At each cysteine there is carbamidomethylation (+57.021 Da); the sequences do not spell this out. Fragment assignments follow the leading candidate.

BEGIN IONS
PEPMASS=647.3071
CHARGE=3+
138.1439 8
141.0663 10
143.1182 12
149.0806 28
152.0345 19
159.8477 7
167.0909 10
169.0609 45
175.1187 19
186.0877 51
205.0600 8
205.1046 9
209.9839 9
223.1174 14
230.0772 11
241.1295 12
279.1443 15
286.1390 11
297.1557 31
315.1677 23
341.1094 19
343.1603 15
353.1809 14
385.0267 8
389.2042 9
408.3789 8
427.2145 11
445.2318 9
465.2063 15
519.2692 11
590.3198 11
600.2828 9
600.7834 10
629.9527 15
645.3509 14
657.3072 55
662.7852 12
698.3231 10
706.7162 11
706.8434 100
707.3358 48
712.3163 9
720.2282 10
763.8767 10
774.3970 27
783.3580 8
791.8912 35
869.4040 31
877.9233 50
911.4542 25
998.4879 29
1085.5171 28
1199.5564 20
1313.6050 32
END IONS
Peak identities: 175.1187: y1, 645.3509: y5, 774.3970: y6, 911.4542: y7, 998.4879: y8, 1085.5171: y9, 1199.5564: y10, 600.2828: y10^2, 1313.6050: y11, 657.3072: y11^2, 706.8434: y12^2, 791.8912: y14^2, 877.9233: y16^2, 186.0877: b2, 698.3231: y12-17^2, 869.4040: y16-17^2, 169.0609: b2-17, 341.1094: b4-17, 230.0772: internal GN(deam)G, 286.1390: internal N(deam)GI, 343.1603: internal GN(deam)GI, 600.7834: y10^2 M+1, 707.3358: y12^2 M+1
Suggested sequence: GQGN(deam)GIVNNSSHEEEVIR
Probability: 0.99
Mods: deamidation on N4 | Theoretical neutral mass: 1938.9031 Da | Precursor mass error: -1.9 ppm | Bonds covered: 11 of 17 | Order not fixed by the main ion series: G1-Q2, G3-N4, G5-I6, E14-I17

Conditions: Taxon: Plasmodium berghei anka. Experimental condition: strain: ANKA; extract: immunoprecipitation (on-bead digest). Data acquired on Q Exactive HF.